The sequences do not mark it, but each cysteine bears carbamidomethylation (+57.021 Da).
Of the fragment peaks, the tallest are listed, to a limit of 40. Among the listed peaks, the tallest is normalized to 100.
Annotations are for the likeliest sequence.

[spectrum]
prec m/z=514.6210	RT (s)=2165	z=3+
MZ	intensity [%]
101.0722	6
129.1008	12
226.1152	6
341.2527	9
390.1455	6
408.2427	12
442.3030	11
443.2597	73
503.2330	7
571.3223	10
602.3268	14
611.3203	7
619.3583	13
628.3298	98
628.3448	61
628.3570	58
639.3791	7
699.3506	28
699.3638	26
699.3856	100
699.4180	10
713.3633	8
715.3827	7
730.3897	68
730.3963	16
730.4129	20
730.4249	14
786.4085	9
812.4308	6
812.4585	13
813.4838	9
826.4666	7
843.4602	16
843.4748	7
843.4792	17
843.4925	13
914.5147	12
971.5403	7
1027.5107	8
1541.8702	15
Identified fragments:
443.2597 → y4
571.3223 → y5
628.3448 → y6
699.3856 → y7
812.4585 → y8
341.2527 → b3
442.3030 → b4
602.3268 → b5
730.3897 → b6
843.4748 → b7
914.5147 → b8
971.5403 → b9
129.1008 → y1-H2O
611.3203 → y6-NH3
713.3633 → b6-NH3
390.1455 → int. TCQ
101.0722 → imm(Q)
Putative peptide: KVLTCQLAGQPQAK (firm, 99%)
Formula: C66H116N20O20S; Precursor error: +1.1 ppm; From protein: Glioma pathogenesis protein 1 (D915_007121, A0A4E0RYW8); Position in protein: 79-92; Protein's organism: Fasciola hepatica; Observed mass: 1540.841 Da; Residues whose order the peaks leave open: K1-L3, P11-K14

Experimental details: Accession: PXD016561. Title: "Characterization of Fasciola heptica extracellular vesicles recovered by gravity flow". Sample from Fasciola hepatica. The sample: material: extracellular vesicles from excretory-secretory products; time: adult stage, 5 h culture; extract: gravity flow dialysis isolation. The proteins were cleaved with trypsin.